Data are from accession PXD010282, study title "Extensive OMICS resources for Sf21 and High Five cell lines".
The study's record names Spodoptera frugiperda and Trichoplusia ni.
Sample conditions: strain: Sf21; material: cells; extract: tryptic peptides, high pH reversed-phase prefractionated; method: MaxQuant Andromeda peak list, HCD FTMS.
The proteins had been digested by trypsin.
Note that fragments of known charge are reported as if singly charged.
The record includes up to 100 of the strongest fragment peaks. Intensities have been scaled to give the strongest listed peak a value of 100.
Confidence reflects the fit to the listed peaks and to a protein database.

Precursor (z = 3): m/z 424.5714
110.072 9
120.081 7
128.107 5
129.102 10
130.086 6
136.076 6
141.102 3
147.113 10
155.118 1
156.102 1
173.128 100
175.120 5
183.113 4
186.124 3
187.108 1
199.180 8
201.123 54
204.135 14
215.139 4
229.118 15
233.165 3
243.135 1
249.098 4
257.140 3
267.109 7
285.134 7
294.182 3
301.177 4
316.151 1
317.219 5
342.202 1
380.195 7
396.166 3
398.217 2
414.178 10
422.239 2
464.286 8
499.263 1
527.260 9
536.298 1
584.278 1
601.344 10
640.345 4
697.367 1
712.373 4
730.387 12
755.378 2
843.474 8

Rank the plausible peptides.
SLDLIEHFLGK (firm, 99%)

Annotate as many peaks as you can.
173.13 a2, 201.12 b2, 229.12 int(LD), 204.14 y2, 730.39 y6, 129.10 y1-H2O, 414.18 int(EHF), 147.11 y1, 601.34 y5, 110.07 H immonium, 527.26 int(IEHF), 464.29 y4, 843.47 y7, 267.11 int(EH), 380.20 int(IEH), 285.13 int(HF), 120.08 F immonium, 130.09 y1-NH3, 317.22 y3, 249.10 int(EH-H2O), 712.37 y6-H2O, 215.14 int(IE-CO), 301.18 y5 2+, 183.11 b2-H2O, 396.17 int(EHF-H2O), 186.12 y2-H2O, 257.14 int(HF-CO), 398.22 int(HFL), 422.24 y7 2+, 316.15 b3, 243.14 int(IE), 342.20 int(LDL), 187.11 y2-NH3, 536.30 y9 2+

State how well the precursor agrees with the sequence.
The calculated m/z comes out at 424.5713, for an error of +0.2 ppm.

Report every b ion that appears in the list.
b2 and b3.